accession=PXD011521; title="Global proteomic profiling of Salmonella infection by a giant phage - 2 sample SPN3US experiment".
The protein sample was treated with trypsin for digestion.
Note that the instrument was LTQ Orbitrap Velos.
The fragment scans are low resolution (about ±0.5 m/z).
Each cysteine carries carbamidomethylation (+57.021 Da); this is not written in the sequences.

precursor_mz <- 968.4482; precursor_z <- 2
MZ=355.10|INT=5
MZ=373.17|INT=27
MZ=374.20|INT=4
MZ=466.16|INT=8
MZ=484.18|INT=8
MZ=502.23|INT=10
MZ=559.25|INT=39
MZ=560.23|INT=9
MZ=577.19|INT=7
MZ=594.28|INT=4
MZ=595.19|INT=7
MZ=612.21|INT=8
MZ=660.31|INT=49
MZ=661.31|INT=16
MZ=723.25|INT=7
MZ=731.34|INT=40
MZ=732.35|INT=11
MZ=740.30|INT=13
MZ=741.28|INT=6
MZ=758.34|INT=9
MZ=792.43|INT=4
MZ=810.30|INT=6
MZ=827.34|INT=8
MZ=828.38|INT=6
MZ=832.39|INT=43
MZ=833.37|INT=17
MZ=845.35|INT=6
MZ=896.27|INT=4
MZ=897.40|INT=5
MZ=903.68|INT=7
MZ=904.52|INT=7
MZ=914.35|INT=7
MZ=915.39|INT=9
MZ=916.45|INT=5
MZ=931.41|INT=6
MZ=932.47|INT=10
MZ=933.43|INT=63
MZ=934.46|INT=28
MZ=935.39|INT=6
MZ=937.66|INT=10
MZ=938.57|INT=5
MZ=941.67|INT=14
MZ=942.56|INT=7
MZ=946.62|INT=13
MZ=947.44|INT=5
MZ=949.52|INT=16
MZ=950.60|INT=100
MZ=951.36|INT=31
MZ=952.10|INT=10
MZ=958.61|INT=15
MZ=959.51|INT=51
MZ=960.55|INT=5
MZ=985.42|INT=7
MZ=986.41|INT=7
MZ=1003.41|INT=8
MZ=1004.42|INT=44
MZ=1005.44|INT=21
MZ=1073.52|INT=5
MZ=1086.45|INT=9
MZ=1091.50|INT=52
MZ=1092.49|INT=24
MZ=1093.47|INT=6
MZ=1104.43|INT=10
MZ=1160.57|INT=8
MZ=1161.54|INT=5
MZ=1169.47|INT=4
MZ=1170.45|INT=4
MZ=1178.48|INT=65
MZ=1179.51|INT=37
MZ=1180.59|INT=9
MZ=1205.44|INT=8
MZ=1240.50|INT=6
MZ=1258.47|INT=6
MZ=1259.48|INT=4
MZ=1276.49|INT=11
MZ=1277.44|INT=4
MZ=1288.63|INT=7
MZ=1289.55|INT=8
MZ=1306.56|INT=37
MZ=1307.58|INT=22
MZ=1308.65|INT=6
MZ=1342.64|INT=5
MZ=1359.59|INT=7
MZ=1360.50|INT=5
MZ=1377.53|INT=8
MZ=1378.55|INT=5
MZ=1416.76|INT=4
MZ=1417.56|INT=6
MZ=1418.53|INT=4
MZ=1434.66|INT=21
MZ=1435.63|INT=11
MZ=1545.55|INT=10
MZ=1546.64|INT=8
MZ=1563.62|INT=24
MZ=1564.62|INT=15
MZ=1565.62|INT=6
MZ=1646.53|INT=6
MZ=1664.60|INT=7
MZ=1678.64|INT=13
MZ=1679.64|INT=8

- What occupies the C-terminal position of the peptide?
  Arginine, R.

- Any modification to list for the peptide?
  None to report.

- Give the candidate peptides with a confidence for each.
  EKDEQQSSATTATGETPR - 99%

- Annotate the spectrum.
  [(559.25, "y5"), (660.31, "y6"), (731.34, "y7"), (832.39, "y8"), (933.43, "y9"), (1004.42, "y10"), (1091.50, "y11"), (1178.48, "y12"), (1306.56, "y13"), (1434.66, "y14"), (1678.64, "y16"), (758.34, "b6"), (845.35, "b7"), (932.47, "b8"), (1003.41, "b9"), (1104.43, "b10"), (1205.44, "b11"), (1276.49, "b12"), (1377.53, "b13"), (1664.60, "b16"), (1073.52, "y11-H2O"), (1160.57, "y12-H2O"), (1288.63, "y13-H2O"), (1289.55, "y13-NH3"), (612.21, "b5-H2O"), (740.30, "b6-H2O"), (827.34, "b7-H2O"), (914.35, "b8-H2O"), (985.42, "b9-H2O"), (1086.45, "b10-H2O"), (1258.47, "b12-H2O"), (1359.59, "b13-H2O"), (1545.55, "b15-H2O"), (373.17, "b3 or y3"), (502.23, "b4 or y4"), (915.39, "b8-NH3 or y9-H2O"), (1563.62, "b15 or y15"), (959.51, "precursor-H2O^2+"), (560.23, "y5 isotope"), (661.31, "y6 isotope"), (732.35, "y7 isotope"), (833.37, "y8 isotope"), (934.46, "y9 isotope"), (1005.44, "y10 isotope"), (1092.49, "y11 isotope"), (1179.51, "y12 isotope"), (1277.44, "b12 isotope"), (1307.58, "y13 isotope"), (1378.55, "b13 isotope"), (1435.63, "y14 isotope"), (1679.64, "y16 isotope")]

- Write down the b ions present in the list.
  b6, b7, b8, b9, b10, b11, b12, b13 and b16.